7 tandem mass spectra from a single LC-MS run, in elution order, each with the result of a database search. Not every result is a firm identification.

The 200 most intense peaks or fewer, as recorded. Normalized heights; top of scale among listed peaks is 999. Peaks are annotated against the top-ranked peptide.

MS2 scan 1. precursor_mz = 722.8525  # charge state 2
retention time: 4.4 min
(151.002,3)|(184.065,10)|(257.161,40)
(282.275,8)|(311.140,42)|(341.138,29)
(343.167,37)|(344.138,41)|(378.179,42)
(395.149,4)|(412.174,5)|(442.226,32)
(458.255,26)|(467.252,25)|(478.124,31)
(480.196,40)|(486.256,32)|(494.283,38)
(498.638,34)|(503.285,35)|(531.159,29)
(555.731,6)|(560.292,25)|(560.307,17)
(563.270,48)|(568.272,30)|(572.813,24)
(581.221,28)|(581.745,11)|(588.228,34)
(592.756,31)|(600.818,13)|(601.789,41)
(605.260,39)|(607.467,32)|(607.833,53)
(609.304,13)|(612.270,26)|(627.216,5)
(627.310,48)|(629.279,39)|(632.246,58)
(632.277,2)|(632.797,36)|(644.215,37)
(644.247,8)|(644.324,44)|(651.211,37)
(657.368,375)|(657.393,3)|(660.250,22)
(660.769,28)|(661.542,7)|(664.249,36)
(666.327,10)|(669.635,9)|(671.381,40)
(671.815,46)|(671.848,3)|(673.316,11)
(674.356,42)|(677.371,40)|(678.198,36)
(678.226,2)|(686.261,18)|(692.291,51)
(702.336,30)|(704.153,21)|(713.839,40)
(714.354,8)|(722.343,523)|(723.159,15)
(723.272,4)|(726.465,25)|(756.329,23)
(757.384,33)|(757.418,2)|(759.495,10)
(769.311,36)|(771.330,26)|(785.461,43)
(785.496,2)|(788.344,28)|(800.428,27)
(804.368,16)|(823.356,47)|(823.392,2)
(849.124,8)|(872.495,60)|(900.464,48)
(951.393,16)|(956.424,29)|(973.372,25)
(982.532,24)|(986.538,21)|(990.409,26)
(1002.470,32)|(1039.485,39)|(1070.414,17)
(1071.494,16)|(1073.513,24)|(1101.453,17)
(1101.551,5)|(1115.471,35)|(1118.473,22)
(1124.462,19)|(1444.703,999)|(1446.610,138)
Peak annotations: y5 = 503.285, y6 = 560.307, y7 = 657.368, y8 = 785.461, y9 = 872.495, y10 = 986.538, y11 = 1101.551, y12++ = 607.833, b3 = 344.138, b6 = 660.250, b7 = 788.344, b7-NH3 = 771.330, precursor-H2O++ = 713.839, precursor-NH3++ = 714.354, precursor = 1444.703
Sequence: DDIDNSKPGAGLSR
Match probability: 99%
Precursor mass error: -3.4 ppm | Matched intensity: 38% | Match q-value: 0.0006

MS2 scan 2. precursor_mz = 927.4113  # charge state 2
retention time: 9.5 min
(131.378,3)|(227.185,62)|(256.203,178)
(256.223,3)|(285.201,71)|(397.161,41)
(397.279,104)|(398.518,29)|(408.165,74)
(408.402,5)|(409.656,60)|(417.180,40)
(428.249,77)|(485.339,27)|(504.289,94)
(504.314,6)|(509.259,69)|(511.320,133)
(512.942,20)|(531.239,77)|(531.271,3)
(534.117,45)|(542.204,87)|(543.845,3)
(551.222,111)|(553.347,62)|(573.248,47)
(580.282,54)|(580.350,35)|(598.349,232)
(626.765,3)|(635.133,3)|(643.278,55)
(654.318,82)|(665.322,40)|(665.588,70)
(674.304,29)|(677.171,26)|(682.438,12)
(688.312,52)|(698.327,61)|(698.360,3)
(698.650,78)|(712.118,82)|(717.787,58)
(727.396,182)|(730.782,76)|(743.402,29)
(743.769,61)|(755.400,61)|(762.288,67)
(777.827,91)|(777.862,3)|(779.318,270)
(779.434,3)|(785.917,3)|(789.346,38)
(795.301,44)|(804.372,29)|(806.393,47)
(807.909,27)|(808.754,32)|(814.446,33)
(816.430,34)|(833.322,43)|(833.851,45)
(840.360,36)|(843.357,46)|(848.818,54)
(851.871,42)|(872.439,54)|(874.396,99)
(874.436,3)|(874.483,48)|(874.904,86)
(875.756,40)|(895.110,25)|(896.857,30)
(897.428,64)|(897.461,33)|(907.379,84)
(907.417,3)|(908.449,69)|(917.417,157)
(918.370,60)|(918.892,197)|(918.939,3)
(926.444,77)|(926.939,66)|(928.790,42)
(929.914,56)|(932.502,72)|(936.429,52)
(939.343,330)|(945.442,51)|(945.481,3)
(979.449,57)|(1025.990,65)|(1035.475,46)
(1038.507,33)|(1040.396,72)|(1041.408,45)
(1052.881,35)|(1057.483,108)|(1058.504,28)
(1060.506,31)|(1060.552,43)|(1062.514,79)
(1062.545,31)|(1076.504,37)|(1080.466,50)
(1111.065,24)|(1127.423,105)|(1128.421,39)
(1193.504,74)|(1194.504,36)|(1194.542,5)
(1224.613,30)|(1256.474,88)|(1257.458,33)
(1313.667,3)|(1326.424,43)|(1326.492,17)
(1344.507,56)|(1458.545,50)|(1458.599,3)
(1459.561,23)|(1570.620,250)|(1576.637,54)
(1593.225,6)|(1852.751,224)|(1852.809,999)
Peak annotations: y4 = 551.222, y6 = 779.318, y7 = 939.343, y8 = 1040.396, y9 = 1127.423, y10 = 1256.474, y13 = 1570.620, b3 = 397.279, b4 = 511.320, b5 = 598.349, b6 = 727.396, y6-NH3 = 762.288, y11-NH3 = 1326.492, y14-NH3++ = 833.851, b5-H2O = 580.350, b8-H2O = 897.461, b9-H2O = 1057.483, a2 = 256.203, precursor-NH3++ = 918.892, int(LLNS) = 428.249, y9 isotope = 1128.421
Sequence: [Carbamidomethyl]-ILLNSESTC[Carbamidomethyl]PMC[Carbamidomethyl]SER
Match probability: 75%

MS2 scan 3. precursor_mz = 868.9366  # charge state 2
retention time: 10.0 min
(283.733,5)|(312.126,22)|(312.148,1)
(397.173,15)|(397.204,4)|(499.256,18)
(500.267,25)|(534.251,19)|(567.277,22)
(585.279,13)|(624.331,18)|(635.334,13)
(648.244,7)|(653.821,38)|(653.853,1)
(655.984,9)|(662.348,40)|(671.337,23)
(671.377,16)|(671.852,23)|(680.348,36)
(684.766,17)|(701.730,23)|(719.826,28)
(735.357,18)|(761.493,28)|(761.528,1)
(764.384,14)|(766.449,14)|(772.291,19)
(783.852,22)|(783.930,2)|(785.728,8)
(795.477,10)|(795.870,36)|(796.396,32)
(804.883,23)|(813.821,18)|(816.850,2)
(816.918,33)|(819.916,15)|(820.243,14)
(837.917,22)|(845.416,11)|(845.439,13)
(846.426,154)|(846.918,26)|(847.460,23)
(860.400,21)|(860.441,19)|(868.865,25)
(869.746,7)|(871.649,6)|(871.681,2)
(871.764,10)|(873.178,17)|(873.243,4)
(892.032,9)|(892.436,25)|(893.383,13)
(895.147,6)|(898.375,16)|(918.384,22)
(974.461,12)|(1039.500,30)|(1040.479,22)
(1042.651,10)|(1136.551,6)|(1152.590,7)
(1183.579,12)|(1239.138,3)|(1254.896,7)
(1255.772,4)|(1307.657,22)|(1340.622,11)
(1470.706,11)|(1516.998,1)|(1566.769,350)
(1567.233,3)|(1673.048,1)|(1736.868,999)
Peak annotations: y5 = 662.348, y7 = 892.436, y8 = 1039.500, y9 = 1152.590, y12++ = 735.357, y13 = 1566.769, b3 = 397.204, b5 = 585.279, b7 = 845.439, b13++ = 795.870, b5-H2O = 567.277, b6-H2O = 680.348, precursor-NH3++ = 860.441, precursor = 1736.868
Sequence: [Carbamidomethyl]-LPETSLFETEETRK
Match probability: 85%
Precursor mass error: -2.4 ppm | Matched intensity: 60% | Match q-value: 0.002

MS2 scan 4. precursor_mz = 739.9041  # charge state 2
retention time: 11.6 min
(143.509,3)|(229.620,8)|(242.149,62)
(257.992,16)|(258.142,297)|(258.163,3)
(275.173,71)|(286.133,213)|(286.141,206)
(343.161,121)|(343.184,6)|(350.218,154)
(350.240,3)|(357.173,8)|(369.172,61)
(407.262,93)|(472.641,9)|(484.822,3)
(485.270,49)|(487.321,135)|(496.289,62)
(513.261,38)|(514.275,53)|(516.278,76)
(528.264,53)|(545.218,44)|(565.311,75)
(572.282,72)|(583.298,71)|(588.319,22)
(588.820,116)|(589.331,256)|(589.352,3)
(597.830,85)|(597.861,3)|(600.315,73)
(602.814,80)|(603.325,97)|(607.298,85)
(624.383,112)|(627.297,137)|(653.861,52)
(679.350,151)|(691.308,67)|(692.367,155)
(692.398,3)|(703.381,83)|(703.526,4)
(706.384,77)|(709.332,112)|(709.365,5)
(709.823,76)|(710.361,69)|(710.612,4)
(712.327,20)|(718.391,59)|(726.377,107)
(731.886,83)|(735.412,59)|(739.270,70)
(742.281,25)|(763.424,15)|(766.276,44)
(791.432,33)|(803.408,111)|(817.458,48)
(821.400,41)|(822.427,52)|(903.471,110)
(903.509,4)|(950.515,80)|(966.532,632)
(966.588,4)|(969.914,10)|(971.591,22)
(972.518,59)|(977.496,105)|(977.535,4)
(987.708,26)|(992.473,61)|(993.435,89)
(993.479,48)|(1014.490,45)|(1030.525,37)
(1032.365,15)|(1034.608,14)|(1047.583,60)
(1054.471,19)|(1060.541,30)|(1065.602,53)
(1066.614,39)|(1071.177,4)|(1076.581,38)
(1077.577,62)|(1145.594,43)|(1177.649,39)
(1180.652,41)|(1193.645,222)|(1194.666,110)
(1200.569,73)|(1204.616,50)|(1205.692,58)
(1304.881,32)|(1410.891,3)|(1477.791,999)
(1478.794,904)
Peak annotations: y2 = 275.173, y4 = 487.321, y5 = 624.383, y8 = 966.532, y9 = 1065.602, y10 = 1193.645, y11++ = 653.861, b2 = 286.141, b4 = 513.261, b5 = 627.297, b6 = 726.377, b8 = 992.473, b10 = 1204.616, b10++ = 602.814, y6-H2O = 735.412, y9-H2O = 1047.583, y10-H2O++ = 588.319, y10-NH3++ = 588.820, a2 = 258.142, a4 = 485.270, precursor = 1478.794, int(NVE) = 343.161, int(HLV) = 350.218, b8 isotope = 993.479, y9 isotope = 1066.614
Sequence: [Carbamidomethyl]-DLQVNVEHLVQK
Match probability: 70%

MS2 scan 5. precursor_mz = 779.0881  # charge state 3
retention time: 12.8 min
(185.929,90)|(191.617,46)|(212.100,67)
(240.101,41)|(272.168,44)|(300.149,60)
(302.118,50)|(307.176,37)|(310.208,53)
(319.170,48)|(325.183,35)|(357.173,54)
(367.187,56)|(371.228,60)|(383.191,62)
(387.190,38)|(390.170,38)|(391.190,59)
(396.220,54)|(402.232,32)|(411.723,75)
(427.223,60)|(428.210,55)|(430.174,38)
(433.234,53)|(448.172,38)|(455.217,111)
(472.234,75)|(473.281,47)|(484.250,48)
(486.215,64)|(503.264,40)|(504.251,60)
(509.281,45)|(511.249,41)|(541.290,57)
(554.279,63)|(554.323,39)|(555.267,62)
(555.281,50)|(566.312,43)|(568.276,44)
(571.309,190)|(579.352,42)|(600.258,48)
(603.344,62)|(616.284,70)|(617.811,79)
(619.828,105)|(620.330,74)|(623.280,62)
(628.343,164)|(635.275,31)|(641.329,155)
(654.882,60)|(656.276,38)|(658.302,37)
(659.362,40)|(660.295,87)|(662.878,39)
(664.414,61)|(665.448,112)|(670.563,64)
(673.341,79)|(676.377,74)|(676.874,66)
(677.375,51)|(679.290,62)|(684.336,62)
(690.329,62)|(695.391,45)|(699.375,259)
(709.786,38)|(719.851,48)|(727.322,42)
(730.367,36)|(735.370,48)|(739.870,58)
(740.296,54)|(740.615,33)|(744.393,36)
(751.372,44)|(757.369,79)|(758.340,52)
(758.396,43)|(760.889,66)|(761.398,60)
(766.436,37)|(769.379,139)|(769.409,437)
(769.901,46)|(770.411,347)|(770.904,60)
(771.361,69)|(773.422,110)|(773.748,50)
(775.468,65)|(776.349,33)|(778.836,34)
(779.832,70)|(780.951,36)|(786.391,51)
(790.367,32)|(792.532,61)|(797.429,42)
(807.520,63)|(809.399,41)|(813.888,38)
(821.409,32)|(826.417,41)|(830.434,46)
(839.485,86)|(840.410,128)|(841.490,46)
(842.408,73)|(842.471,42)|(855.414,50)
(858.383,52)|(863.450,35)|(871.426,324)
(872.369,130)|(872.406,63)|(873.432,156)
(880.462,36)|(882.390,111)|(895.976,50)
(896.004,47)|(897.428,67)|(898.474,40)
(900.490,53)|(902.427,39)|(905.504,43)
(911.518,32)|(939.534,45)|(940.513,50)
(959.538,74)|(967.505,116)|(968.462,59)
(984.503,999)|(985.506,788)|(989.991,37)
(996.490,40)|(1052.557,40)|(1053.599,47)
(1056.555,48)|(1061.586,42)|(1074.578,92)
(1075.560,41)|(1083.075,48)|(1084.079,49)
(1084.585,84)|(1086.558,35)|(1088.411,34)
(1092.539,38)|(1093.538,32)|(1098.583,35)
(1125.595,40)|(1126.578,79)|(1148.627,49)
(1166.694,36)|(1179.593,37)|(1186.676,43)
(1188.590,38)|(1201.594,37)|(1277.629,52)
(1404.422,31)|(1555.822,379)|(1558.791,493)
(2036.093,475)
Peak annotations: y2 = 272.168, y5 = 628.343, y6 = 757.369, y7 = 871.426, y8 = 984.503, y14++ = 839.485, y17 = 2036.093, y18++ = 1083.075, b2 = 300.149, b5 = 658.302, b9 = 1125.595, b10++ = 619.828, b11++ = 676.377, y8-NH3++ = 484.250, y13-NH3++ = 766.436, y18-NH3++ = 1074.578, b3-H2O = 383.191, b4-H2O = 511.249, b7-H2O = 897.428, b9-H2O++ = 554.279, precursor-NH3+++ = 773.422, int(INE) = 357.173, int(INEE) = 486.215, b10++ isotope = 620.330, b11++ isotope = 676.874, b11++ 2nd isotope = 677.375, y8 isotope = 985.506
Sequence: [Carbamidomethyl]-IETQEEKPLLLINEEQVPR
Match probability: 80%

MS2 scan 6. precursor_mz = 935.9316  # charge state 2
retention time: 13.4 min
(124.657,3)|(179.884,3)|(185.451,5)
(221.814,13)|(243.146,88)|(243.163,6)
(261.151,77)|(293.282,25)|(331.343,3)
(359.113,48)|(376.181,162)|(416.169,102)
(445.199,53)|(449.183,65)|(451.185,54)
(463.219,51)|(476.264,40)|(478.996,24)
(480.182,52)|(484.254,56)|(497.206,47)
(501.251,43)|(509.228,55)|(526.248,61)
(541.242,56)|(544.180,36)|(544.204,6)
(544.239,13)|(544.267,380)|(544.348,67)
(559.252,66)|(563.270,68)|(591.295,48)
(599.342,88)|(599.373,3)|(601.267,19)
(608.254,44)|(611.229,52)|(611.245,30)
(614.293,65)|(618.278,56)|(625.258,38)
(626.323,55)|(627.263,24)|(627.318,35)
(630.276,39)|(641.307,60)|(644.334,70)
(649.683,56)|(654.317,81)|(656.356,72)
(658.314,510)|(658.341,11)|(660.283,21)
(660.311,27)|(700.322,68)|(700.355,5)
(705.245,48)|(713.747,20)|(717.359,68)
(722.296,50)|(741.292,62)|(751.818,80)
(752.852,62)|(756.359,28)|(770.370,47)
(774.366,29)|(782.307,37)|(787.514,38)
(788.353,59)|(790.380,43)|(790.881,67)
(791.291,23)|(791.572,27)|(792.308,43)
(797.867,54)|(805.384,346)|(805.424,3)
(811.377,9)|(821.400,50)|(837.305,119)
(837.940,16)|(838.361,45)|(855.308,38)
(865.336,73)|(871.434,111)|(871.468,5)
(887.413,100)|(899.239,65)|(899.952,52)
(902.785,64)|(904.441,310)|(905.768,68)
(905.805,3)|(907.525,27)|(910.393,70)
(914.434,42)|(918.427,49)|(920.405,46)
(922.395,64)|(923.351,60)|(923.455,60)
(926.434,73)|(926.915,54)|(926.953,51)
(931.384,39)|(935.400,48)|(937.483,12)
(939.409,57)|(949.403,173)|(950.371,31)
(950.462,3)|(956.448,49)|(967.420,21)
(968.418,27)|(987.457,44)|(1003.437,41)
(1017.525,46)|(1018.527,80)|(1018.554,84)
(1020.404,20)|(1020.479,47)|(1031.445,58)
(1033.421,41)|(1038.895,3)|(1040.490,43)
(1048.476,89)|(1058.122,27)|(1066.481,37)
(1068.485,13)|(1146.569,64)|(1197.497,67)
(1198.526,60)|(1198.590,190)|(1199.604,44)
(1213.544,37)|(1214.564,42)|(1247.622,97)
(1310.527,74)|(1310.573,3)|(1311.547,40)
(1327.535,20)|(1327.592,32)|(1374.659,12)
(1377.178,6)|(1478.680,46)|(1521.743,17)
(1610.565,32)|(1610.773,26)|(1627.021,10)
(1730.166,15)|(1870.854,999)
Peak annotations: y2 = 261.151, y3 = 376.181, y5 = 544.267, y6 = 658.314, y7 = 805.384, y8 = 904.441, y9 = 1017.525, y12 = 1374.659, y13 = 1521.743, b4 = 497.206, b5 = 625.258, b8 = 967.420, b9 = 1066.481, b10 = 1213.544, b11 = 1327.592, y2-H2O = 243.146, y7-NH3 = 788.353, y8-NH3 = 887.413, y13-NH3++ = 752.852, b7-NH3 = 837.305, b8-H2O = 949.403, b8-NH3 = 950.371, b9-H2O = 1048.476, b11-NH3 = 1310.573, b13-NH3 = 1478.680, a8 = 939.409, precursor-H2O++ = 926.915, precursor = 1870.854
Sequence: EYGFQDNLVFNPAN[Deamidated]NK
Match probability: 70%
Other contenders: EYGFQDNLVFNPANN[Deamidated]K 5%

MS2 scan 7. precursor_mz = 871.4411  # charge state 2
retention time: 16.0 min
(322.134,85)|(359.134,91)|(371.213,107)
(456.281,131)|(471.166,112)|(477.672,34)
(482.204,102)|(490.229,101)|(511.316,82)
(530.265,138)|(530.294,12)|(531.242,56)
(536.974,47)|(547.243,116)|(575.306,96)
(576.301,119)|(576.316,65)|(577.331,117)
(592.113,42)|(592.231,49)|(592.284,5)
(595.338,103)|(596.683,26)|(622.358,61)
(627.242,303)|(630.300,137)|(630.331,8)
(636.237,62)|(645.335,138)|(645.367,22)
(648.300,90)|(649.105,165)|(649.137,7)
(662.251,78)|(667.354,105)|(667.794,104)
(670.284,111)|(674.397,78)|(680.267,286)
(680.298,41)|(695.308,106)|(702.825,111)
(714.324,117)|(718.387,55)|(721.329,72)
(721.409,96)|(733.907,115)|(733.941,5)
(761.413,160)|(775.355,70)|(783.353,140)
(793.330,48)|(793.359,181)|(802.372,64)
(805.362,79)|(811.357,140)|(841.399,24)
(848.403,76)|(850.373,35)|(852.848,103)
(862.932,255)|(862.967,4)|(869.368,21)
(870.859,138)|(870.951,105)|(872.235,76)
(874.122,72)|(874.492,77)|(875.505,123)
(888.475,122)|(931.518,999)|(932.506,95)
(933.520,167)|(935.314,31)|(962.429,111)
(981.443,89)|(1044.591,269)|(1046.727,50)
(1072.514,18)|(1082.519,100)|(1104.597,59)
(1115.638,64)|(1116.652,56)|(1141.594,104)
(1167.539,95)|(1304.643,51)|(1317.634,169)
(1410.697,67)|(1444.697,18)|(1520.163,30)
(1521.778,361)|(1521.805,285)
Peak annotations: y5 = 575.306, y7 = 761.413, y8 = 874.492, y9 = 931.518, y10 = 1044.591, y11 = 1115.638, y12++ = 667.354, y14 = 1521.778, b3 = 322.134, b5 = 627.242, b7 = 811.357, b9 = 981.443, b11 = 1167.539, b6-H2O = 680.267, b7-H2O = 793.359, b8-H2O = 850.373, precursor-NH3++ = 862.932, int(SW[Dioxidation]AI) = 490.229
Sequence: GYTSW[Dioxidation]AIGLSVTDLAR
Match probability: 90%
Precursor mass error: -0.4 ppm | Matched intensity: 38% | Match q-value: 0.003

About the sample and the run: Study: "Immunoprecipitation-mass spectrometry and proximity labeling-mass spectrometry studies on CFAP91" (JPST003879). This sample is of Mus musculus origin. Experimental condition: method: nanoLC-MS/MS, timsTOF Pro. The proteins were cleaved with trypsin.